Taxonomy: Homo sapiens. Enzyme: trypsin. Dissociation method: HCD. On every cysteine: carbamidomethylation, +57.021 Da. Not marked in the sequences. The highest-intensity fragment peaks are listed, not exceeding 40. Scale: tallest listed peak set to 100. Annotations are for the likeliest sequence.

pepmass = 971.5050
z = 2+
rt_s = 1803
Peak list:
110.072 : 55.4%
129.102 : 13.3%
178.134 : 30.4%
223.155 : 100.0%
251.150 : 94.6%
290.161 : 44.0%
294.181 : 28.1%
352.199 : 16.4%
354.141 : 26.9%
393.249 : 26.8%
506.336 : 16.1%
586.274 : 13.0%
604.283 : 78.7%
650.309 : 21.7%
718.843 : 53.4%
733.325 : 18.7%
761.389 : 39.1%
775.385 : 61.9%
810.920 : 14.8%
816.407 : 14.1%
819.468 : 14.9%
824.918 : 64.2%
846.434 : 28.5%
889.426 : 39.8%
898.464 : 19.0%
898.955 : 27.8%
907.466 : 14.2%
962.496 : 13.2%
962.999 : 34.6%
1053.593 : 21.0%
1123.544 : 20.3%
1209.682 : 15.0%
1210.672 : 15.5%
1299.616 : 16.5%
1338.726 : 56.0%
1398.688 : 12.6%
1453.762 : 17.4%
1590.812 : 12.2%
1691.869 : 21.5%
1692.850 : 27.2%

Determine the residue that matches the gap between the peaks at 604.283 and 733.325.
For a gap of 129.042, the match is glutamate (E), with residue mass 129.043.

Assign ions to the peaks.
ion	m/z
imm H	110.072
y1-H2O	129.102
a2	223.155
b2	251.150
y2	294.181
b3	352.199
THD internal	354.141
y3	393.249
y4	506.336
b5-H2O	586.274
b5	604.283
b12 2+	718.843
b6	733.325
b13 2+	775.385
b14-NH3 2+	816.407
y7	819.468
b14 2+	824.918
y14 2+	846.434
b7	889.426
parent-H2O 2+	962.496
parent-NH3 2+	962.999
y9	1053.593
b9	1123.544
y10	1209.682
y11	1338.726
y12	1453.762
y13	1590.812
y14	1691.869

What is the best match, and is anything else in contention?
HITHDERPHGQQIVFK (confidence 99%)

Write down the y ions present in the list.
y2, y3, y4, y7, y9, y10, y11, y12, y13 and y14.